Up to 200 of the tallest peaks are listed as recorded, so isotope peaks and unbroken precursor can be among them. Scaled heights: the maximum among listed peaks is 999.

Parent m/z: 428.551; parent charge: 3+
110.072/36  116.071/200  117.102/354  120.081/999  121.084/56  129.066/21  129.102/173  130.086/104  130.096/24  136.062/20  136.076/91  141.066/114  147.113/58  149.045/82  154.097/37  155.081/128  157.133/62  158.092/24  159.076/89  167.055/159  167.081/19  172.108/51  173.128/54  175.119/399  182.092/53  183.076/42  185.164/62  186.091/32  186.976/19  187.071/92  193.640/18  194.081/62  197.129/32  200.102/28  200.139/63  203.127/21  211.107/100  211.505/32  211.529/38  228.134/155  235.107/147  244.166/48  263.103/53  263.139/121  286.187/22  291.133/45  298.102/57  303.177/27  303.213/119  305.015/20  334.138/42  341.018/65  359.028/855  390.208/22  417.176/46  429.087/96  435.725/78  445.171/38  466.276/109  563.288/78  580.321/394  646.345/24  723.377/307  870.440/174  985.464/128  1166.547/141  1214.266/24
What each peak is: 175.119 y1 +R, 303.213 y2 +K, 466.276 y3 +Y, 580.321 y4 +N, 723.377 y5 +E[Methyl], 870.440 y6 +F, 435.725 y6²⁺, 985.464 y7 +D, 228.134 b2 +VQ, 158.092 y1-NH3, 286.187 y2-NH3, 563.288 y4-NH3, 1166.547 y9-H2O, 211.107 b2-NH3, 200.139 a2, 159.076 int AD-CO, 172.108 int QA-CO, 187.071 int AD, 200.102 int QA, 235.107 int DF-CO, 263.103 int DF, 263.139 int FE[Methyl]-CO, 291.133 int FE[Methyl], 334.138 int ADF, 120.081 immonium F, 136.076 immonium Y, 121.084 immonium F isotope
Peptide call: VQADFE[Methyl]NYKR (very likely)
Modifications: methylation on E6
Backbone bonds with an ion: 8 of 9
Source protein: Protein GrpE (grpE, P15874)
Taxon: Bacillus subtilis
Residues the ladder does not order: V1-Q2

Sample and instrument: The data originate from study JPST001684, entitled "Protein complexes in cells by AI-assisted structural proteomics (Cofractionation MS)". Species of origin: Bacillus subtilis subsp. subtilis str. 168. The study maps protein–protein interactions in Bacillus subtilis by combining in-cell crosslinking MS, co-fractionation MS and AlphaFold-Multimer structure prediction. In this co-fractionation dataset, lysates of cells crosslinked in vivo with DSSO and of untreated cells (three replicates each) were separated by size exclusion chromatography and fractions analysed by label-free LC-MS/MS to compare co-elution profiles. The sample: strain: 168. The digestion used trypsin. The peptides were measured on Q Exactive.